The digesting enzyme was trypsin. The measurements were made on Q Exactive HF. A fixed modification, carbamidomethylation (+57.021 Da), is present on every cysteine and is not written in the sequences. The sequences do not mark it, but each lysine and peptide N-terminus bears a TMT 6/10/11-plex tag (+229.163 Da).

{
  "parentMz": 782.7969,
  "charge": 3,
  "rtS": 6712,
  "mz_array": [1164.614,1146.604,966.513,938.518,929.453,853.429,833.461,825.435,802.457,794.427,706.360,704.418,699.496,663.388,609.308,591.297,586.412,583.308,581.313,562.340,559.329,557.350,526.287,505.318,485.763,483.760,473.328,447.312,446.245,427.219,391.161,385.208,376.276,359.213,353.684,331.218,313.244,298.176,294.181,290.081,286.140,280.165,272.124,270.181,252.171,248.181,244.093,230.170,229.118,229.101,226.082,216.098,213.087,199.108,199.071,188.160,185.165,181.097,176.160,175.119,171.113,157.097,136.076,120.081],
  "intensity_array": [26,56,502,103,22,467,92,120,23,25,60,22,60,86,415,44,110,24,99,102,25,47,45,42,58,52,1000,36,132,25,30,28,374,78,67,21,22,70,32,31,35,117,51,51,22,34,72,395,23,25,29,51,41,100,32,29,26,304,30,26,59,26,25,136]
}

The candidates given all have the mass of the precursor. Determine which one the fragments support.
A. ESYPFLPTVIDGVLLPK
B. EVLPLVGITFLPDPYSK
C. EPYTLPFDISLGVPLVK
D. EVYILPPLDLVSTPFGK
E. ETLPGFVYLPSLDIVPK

ESYPFLPTVIDGVLLPK, option A. Ion matches (b and y): 11 for A, 2 for B, 3 for C, 2 for D and 3 for E.

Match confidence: 99%
What each peak is:
| m/z | ion |
|---|---|
| 120.081 | imm F |
| 136.076 | imm Y |
| 157.097 | int(GV) |
| 171.113 | int(PT-CO) |
| 181.097 | int(PT-H2O) |
| 199.108 | int(PT) |
| 229.118 | int(ID) |
| 230.170 | cleaved tag |
| 270.181 | int(GVL) |
| 272.124 | int(DGV) |
| 280.165 | int(PTV-H2O) |
| 286.140 | int(IDG) |
| 298.176 | int(PTV) |
| 331.218 | a(1) |
| 359.213 | b(1) |
| 376.276 | y(1) |
| 385.208 | int(VIDG) |
| 446.245 | b(2) |
| 473.328 | y(2) |
| 526.287 | int(PTVID) |
| 581.313 | a(3) |
| 583.308 | int(PTVIDG) |
| 586.412 | y(3) |
| 591.297 | b(3)-H2O |
| 609.308 | b(3) |
| 699.496 | y(4) |
| 706.360 | b(4) |
| 825.435 | a(5) |
| 853.429 | b(5) |
| 938.518 | a(6) |
| 966.513 | b(6) |
| 1146.604 | b(8)-H2O |
| 1164.614 | b(8) |